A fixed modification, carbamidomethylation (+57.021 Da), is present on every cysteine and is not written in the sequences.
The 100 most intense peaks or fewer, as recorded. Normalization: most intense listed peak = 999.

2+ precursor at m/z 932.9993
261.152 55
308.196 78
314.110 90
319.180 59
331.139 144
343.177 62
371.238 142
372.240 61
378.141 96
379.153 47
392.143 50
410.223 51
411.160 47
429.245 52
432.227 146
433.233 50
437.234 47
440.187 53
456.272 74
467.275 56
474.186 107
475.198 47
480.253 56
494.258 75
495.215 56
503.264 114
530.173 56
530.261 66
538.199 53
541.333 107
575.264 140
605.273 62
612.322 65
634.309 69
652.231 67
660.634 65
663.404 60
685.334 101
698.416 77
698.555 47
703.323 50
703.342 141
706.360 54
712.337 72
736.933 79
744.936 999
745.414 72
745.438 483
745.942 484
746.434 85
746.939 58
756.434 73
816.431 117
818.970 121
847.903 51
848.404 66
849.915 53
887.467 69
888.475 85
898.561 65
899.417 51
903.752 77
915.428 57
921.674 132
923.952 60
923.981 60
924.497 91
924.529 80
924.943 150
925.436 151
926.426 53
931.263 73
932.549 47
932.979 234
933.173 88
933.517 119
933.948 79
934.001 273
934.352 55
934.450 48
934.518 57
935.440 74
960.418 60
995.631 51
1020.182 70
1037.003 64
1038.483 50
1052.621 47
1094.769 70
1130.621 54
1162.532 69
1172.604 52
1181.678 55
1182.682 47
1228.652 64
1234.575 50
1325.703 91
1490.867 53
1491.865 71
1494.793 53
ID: NDFPPIEGVLLLGEPVR
Assignment confidence: probable
Alternatives: n/a
Modified residues: none
Elemental formula: C86H137N21O25
Explained intensity: 26%
Order not fixed by the main ion series: N1-F3, P4-I6, E7-G8, V9-E14, P15-R17
Annotated peaks: 371.238 = y(3), 995.631 = y(9), 1181.678 = y(11), 744.936 = y(14)^2, 1494.793 = b(14), 924.497 = p-NH3^2, 372.240 = y(3) M+1, 745.438 = y(14)^2 M+1, 745.942 = y(14)^2 M+2, 1182.682 = y(11) M+1

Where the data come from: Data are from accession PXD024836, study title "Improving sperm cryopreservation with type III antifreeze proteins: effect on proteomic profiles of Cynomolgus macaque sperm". Sample details: organism: Macaca fascicularis; material: sperm. Enzyme used for proteolysis: trypsin. Spectrometer: timsTOF Pro.